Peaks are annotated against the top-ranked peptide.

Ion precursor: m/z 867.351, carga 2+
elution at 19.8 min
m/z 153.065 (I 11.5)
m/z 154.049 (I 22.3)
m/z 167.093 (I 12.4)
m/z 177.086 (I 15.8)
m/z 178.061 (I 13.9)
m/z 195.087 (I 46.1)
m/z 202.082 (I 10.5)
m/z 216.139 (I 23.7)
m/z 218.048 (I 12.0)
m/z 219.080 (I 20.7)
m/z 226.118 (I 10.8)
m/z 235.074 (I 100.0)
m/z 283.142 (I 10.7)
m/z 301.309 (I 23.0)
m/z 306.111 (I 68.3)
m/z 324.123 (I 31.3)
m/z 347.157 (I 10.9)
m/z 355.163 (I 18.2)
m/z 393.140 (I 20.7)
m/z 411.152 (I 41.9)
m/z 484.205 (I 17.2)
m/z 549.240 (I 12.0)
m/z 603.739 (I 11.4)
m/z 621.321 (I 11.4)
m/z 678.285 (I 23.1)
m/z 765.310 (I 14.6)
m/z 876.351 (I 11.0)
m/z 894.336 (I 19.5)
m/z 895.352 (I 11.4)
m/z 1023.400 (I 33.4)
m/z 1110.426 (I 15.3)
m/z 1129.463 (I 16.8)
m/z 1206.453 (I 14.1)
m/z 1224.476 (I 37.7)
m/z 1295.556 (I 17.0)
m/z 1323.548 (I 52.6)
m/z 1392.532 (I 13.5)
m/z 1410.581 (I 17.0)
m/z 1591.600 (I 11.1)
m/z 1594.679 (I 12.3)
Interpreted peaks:
| m/z | ion |
|---|---|
| 177.086 | y2 |
| 324.123 | y3 |
| 411.152 | y4 |
| 195.087 | b2 |
| 549.240 | b5 |
| 678.285 | b6 |
| 765.310 | b7 |
| 1023.400 | b9 |
| 1110.426 | b10 |
| 1224.476 | b11 |
| 1323.548 | b12 |
| 1410.581 | b13 |
| 306.111 | y3-H2O |
| 347.157 | y4-CH4SO |
| 393.140 | y4-H2O |
| 876.351 | b8-H2O |
| 1206.453 | b11-H2O |
| 603.739 | b11-H2O²⁺ |
| 167.093 | a2 |
| 1295.556 | a12 |
| 202.082 | int. SN |
| 219.080 | int. M[+15.9949]A |
| 226.118 | int. PQ |
| 235.074 | int. SM[+15.9949] |
| 355.163 | int. PQE |
| 484.205 | int. PQEE |
Top candidate: GHPQEESEESNVSM[+15.9949]AS
ID confidence: very strong, 99%
Elemental formula: C67H104N20O32S | Calculated mass: 1732.6846 Da | Matched intensity: 76% | Bond coverage: 10 of 15 | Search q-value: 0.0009 | Protein's organism: Homo sapiens | Precursor neutral mass: 1732.687 Da | Peptide ends: one end was not made by the enzyme | Residues the ladder does not order: G1-H2, P3-E5, A15-S16

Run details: Sample from Homo sapiens. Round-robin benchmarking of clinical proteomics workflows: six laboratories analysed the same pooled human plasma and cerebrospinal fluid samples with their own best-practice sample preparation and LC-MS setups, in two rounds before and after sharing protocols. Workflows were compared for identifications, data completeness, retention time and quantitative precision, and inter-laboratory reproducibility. Digested with trypsin. Note that fragmentation was by HCD.